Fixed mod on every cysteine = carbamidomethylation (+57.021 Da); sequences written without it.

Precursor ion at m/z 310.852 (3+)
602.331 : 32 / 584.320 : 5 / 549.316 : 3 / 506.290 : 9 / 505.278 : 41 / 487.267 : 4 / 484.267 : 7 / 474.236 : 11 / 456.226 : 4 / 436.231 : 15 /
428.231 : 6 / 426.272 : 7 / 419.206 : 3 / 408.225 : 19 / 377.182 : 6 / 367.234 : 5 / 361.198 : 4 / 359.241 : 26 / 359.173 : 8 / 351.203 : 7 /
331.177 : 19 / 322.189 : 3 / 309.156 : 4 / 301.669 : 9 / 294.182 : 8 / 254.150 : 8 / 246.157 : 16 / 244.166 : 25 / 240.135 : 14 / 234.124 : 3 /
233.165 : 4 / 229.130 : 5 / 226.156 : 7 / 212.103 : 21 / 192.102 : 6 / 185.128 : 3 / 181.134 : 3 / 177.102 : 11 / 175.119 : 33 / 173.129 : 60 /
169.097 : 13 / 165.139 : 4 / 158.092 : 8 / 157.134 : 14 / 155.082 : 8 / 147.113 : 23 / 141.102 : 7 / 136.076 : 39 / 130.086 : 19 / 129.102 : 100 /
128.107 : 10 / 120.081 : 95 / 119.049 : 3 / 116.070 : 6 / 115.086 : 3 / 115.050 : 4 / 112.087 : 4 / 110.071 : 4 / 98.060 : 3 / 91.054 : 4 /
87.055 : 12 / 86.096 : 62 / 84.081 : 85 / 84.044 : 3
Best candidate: SIKPPGGFK [very high]
Formula: C44H71N11O11; Monoisotopic mass: 929.5335 Da; Explained intensity: 59%; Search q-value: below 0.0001; From protein: Myosin-A (O00934); Residues: 456-464; Protein's organism: Toxoplasma gondii; Residues the ladder does not order: S1-K3
Peak annotations: 84.081: imm K-NH3 | 86.096: imm L/I | 120.081: imm F | 129.102: y1-H2O | 130.086: y1-NH3 | 147.113: y1 | 173.129: a2 | 212.103: internal PGG | 294.182: y2 | 301.669: y6^2 | 309.156: internal PPGG | 351.203: y3 | 359.173: internal PGGF | 408.225: y4 | 426.272: b4 | 456.226: internal PPGGF | 505.278: y5 | 602.331: y6

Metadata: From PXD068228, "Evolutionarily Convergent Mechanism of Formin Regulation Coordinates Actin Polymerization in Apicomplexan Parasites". Source organism: Toxoplasma gondii ME49. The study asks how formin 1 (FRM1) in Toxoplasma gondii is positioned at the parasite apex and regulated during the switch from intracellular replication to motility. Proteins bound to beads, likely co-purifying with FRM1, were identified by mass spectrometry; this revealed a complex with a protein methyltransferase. Recorded for this sample: strain: ME49; extract: in-gel tryptic digest. Protease: trypsin. Instrument | Orbitrap Eclipse.